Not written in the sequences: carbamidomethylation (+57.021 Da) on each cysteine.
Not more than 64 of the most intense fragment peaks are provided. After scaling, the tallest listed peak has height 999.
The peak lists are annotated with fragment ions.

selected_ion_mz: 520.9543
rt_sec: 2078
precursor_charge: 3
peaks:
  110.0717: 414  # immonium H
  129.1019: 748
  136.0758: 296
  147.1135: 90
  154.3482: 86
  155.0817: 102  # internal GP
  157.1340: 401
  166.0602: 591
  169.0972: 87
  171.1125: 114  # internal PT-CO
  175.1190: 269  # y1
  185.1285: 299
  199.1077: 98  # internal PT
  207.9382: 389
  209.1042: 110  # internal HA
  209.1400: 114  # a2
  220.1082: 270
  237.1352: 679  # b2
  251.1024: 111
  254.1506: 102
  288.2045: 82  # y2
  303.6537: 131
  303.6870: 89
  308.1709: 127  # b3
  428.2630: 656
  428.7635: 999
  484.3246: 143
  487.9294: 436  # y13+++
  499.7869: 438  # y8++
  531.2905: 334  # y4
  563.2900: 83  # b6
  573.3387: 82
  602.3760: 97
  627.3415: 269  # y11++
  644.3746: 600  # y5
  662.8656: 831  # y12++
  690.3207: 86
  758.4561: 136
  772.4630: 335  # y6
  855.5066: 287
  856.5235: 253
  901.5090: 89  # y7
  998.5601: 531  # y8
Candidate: VHAGPTPEKLENLR, probability 0.99
Formula: C68H113N21O21
Calculated monoisotopic mass: 1559.8420 Da
Precursor mass error: -0.6 ppm
Matched intensity: 49%
Bonds covered: 10 of 13
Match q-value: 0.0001
From protein: Ribonuclease R (rnr, A0A0J5X971)
Residues: 477-490
Neutral mass: 1559.841 Da

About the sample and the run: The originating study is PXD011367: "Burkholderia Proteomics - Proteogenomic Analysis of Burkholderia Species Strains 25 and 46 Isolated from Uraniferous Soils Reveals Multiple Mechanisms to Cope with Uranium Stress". The sample under study is from Burkholderia sp. H5.7(2011). Recorded for this sample: strain: SRS-46; genome: SAMN08567954; material: cells; treatment: untreated (no uranium); dose: 0 µM uranium; time: 1 day; medium: 4 M medium with 0.04% yeast extract. Peptides were generated by digestion with trypsin. The instrument in this experiment was Q Exactive.